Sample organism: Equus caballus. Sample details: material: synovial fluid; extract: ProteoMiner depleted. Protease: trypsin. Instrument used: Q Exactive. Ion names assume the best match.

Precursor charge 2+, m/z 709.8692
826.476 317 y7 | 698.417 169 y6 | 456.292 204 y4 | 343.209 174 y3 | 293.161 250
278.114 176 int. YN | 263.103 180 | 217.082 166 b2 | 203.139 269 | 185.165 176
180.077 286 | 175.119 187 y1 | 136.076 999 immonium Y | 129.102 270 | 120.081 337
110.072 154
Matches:
1. ESYNVQLELPAR (confidence 0.99)
Molecular formula: C62H99N17O21 | Calculated monoisotopic mass: 1417.7201 Da | Error: +2.6 ppm | Explained intensity: 55% | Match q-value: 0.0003 | Source protein: Nidogen 2 (NID2, F6VYL1) | Precursor neutral mass: 1417.724 Da